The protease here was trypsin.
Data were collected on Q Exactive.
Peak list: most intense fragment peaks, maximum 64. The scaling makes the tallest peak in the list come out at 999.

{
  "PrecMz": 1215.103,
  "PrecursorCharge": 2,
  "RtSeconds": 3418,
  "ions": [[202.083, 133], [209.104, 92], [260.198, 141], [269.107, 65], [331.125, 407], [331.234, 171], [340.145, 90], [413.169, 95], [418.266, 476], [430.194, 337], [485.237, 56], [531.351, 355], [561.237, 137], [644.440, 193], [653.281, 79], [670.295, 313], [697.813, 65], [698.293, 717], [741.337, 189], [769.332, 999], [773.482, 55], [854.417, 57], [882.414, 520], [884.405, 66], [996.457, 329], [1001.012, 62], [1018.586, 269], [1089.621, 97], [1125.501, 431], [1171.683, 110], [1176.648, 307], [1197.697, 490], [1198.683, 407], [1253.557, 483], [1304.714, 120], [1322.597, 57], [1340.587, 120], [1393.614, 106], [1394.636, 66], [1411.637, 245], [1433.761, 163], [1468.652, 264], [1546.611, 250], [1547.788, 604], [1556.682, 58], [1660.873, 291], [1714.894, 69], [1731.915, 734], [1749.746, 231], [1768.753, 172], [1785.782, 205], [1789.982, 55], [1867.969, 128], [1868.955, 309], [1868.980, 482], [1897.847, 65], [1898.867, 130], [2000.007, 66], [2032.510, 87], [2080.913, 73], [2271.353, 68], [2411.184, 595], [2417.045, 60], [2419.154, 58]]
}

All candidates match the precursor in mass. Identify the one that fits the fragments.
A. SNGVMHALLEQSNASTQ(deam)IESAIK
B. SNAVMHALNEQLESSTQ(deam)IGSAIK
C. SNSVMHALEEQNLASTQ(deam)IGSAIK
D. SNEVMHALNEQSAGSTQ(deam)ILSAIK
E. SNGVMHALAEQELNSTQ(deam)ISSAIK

Option D. Count of matched b and y ions: 4 for A, 4 for B, 6 for C, 31 for D and 4 for E.

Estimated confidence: very high
Peak annotations:
- 202.083: b2+
- 209.104: internal HA
- 260.198: y2+
- 269.107: internal MH
- 331.125: b3+
- 331.234: y3+
- 340.145: internal MHA
- 413.169: b4-NH3+
- 418.266: y4+
- 430.194: b4+
- 485.237: internal LNEQ
- 531.351: y5+
- 561.237: b5+
- 644.440: y6+
- 670.295: a6+
- 697.813: b13-NH3++
- 698.293: b6+
- 741.337: a7+
- 769.332: b7+
- 773.482: y7+
- 854.417: a8+
- 882.414: b8+
- 996.457: b9+
- 1018.586: y10+
- 1089.621: y11+
- 1125.501: b10+
- 1176.648: y12+
- 1253.557: b11+
- 1304.714: y13+
- 1322.597: b12-H2O+
- 1340.587: b12+
- 1393.614: b13-H2O+
- 1411.637: b13+
- 1433.761: y14+
- 1468.652: b14+
- 1547.788: y15+
- 1660.873: y16+
- 1714.894: y17-NH3+
- 1731.915: y17+
- 1768.753: b17-NH3+
- 1785.782: b17+
- 1868.980: y18+
- 1898.867: b18+
- 2000.007: y19+